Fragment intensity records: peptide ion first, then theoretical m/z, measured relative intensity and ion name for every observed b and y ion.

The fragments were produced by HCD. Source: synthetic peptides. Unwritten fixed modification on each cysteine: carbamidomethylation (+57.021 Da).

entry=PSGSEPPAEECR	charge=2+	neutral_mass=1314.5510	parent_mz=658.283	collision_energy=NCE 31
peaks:
175.119 (400) = y1
185.092 (1300) = b2
242.114 (800) = b3
329.146 (900) = b4
335.150 (800) = y2
381.166 (300) = y6^2
429.692 (2400) = y7^2
458.188 (2000) = b5
464.192 (400) = y3
555.241 (200) = b6
593.235 (400) = y4
761.325 (1899) = y6
858.377 (10000) = y7
987.420 (700) = y8
1074.452 (500) = y9
1131.474 (1500) = y10
1218.505 (1801) = y11

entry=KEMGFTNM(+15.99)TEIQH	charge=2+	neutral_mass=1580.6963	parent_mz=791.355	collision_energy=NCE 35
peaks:
156.077 (10000) = y1
258.145 (900) = b2
284.135 (1200) = y2
389.185 (800) = b3
397.219 (1300) = y3
446.207 (400) = b4
478.204 (300) = b8^2
526.262 (600) = y4
593.275 (800) = b5
627.310 (600) = y5
694.323 (400) = b6
774.345 (300) = y6
808.366 (600) = b7
888.388 (300) = y7
955.401 (200) = b8
989.436 (400) = y8
1056.449 (200) = b9
1185.491 (800) = b10
1193.526 (300) = y10
1298.576 (200) = b11
1324.566 (200) = y11
1426.634 (100) = b12

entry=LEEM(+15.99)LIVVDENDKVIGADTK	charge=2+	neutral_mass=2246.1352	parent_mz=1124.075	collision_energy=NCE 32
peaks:
147.113 (700) = y1
243.134 (2600) = b2
248.160 (5298) = y2
363.187 (1899) = y3
372.177 (3401) = b3
434.225 (600) = y4
491.246 (7002) = y5
519.212 (7700) = b4
604.330 (7598) = y6
632.296 (8301) = b5
703.398 (2800) = y7
745.380 (3301) = b6
808.430 (800) = y15^2
831.493 (3101) = y8
844.448 (2000) = b7
938.490 (700) = y17^2
946.520 (900) = y9
1003.012 (500) = y18^2
1189.606 (2900) = y11
1304.633 (7300) = y12
1403.701 (9199) = y13
1502.770 (10000) = y14
1615.854 (3301) = y15
1643.820 (600) = b14
1728.938 (500) = y16
1756.904 (700) = b15

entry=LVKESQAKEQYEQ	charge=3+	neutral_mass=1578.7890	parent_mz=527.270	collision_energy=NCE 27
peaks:
147.076 (10000) = y1
213.160 (1500) = b2
276.119 (600) = y2
341.255 (200) = b3
343.198 (100) = b6^2
439.182 (300) = y3
470.297 (500) = b4
507.285 (200) = b9^2
557.329 (400) = b5
571.314 (2100) = b10^2
652.846 (2500) = b11^2
684.326 (500) = y11^2
685.388 (600) = b6
717.367 (2900) = b12^2
733.860 (200) = y12^2
756.425 (800) = b7
824.378 (200) = y6
884.520 (200) = b8
895.416 (100) = y7
1013.563 (100) = b9
1141.621 (100) = b10

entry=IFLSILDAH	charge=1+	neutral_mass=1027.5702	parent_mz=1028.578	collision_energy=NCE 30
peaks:
156.077 (7202) = y1
227.114 (10000) = y2
261.160 (8701) = b2
342.141 (9702) = y3
374.244 (3899) = b3
455.225 (7500) = y4
461.276 (6099) = b4
568.309 (4399) = y5
574.360 (3101) = b5
655.341 (3701) = y6
768.425 (3301) = y7

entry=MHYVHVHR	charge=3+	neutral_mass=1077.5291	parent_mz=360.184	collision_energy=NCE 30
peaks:
156.593 (400) = y2^2
175.119 (10000) = y1
206.127 (900) = y3^2
269.107 (3401) = b2
274.656 (6201) = y4^2
312.178 (6099) = y2
405.722 (1801) = y6^2
411.246 (5801) = y3
432.170 (2600) = b3
474.252 (1700) = y7^2
548.305 (4199) = y4
647.374 (4399) = y5
810.437 (3101) = y6

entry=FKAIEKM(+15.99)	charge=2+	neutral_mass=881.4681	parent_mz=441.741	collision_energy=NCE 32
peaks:
166.053 (4800) = y1
276.171 (2700) = b2
294.148 (5898) = y2
347.208 (1400) = b3
368.207 (3301) = y6^2
423.191 (3999) = y3
460.292 (400) = b4
536.275 (2500) = y4
607.312 (10000) = y5
735.407 (1600) = y6

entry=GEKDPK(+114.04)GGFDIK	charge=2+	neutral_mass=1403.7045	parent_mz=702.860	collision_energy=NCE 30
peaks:
147.113 (2300) = y1
187.071 (500) = b2
260.197 (4600) = y2
315.166 (800) = b3
375.224 (300) = y3
430.193 (6602) = b4
488.267 (1801) = y8^2
573.265 (400) = b10^2
579.314 (400) = y5
609.828 (3401) = y10^2
629.807 (300) = b11^2
636.335 (2300) = y6
674.349 (1000) = y11^2
769.384 (900) = b6
826.405 (300) = b7
878.473 (600) = y7
975.526 (10000) = y8
1030.495 (200) = b9
1090.553 (2800) = y9
1145.522 (3301) = b10
1218.648 (300) = y10
1258.606 (800) = b11

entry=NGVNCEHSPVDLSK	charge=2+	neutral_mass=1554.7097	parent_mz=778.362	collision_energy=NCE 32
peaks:
147.113 (4600) = y1
172.072 (7100) = b2
234.145 (10000) = y2
271.140 (6602) = b3
347.229 (6499) = y3
385.183 (1000) = b4
441.738 (400) = y8^2
462.256 (4399) = y4
545.214 (400) = b5
561.324 (400) = y5
586.274 (1600) = y10^2
605.251 (2600) = b11^2
643.296 (5200) = y11^2
658.377 (8901) = y6
661.793 (400) = b12^2
674.256 (500) = b6
692.830 (2600) = y12^2
705.309 (400) = b13^2
721.341 (3201) = y13^2
745.409 (7402) = y7
811.315 (3000) = b7
882.468 (5601) = y8
898.347 (5601) = b8
1011.511 (1801) = y9
1094.468 (1899) = b10
1171.541 (3301) = y10
1209.495 (6299) = b11
1285.584 (6499) = y11
1322.579 (2200) = b12
1409.611 (1000) = b13

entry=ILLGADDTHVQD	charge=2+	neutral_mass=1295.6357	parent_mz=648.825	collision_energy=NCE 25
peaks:
227.175 (7798) = b2
262.103 (500) = y2
340.259 (1200) = b3
361.172 (200) = y3
397.281 (300) = b4
468.318 (300) = b5
479.199 (100) = y9^2
498.231 (300) = y4
535.741 (5601) = y10^2
582.306 (700) = b11^2
592.283 (1200) = y11^2
599.278 (600) = y5
714.305 (500) = y6
829.332 (1700) = y7
900.369 (1500) = y8
936.479 (200) = b9
957.391 (8301) = y9
1035.547 (400) = b10
1070.475 (10000) = y10
1183.559 (800) = y11

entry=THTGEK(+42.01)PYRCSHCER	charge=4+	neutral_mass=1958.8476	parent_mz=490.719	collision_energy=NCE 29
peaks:
175.119 (400) = y1
239.114 (5801) = b2
301.129 (400) = y4^2
304.162 (300) = y2
340.162 (600) = b3
422.182 (700) = y9^3
464.192 (1899) = y3
478.884 (1400) = y10^3
502.711 (400) = y7^2
521.898 (500) = y11^3
526.226 (400) = b5
540.905 (2600) = y12^3
574.588 (5601) = y13^3
584.243 (800) = y8^2
601.251 (300) = y4
620.274 (300) = y14^3
632.769 (10000) = y9^2
688.283 (100) = y5
717.822 (1899) = y10^2
782.343 (1200) = y11^2
810.854 (1600) = y12^2

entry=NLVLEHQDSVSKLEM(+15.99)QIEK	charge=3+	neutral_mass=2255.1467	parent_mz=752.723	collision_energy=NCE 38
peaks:
147.113 (2800) = y1
228.134 (10000) = b2
259.153 (300) = y4^2
276.155 (2300) = y2
327.203 (6602) = b3
389.239 (1500) = y3
517.298 (900) = y4
517.781 (200) = y8^2
561.297 (200) = y9^2
664.333 (1400) = y5
793.376 (1500) = y6
834.447 (300) = b7
844.420 (1000) = y14^2
870.435 (200) = b15^2
906.460 (1500) = y7
908.941 (300) = y15^2
934.465 (700) = b16^2
949.474 (700) = b8
1034.555 (700) = y8
1036.506 (800) = b9
1121.587 (1000) = y9
1135.574 (300) = b10
1220.656 (300) = y10

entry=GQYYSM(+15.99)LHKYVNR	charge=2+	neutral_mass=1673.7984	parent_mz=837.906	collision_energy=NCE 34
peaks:
175.119 (2300) = y1
186.087 (10000) = b2
289.162 (1600) = y2
349.151 (4900) = b3
388.230 (2000) = y3
408.727 (800) = y6^2
465.269 (300) = y7^2
512.214 (300) = b4
538.787 (600) = y8^2
551.294 (5698) = y4
582.303 (1200) = y9^2
599.246 (200) = b5
663.835 (1100) = y10^2
679.389 (5698) = y5
745.366 (1300) = y11^2
816.448 (6802) = y6
929.532 (3201) = y7
996.424 (300) = b8
1076.567 (300) = y8
1163.599 (1600) = y9
1326.662 (800) = y10
1489.726 (300) = y11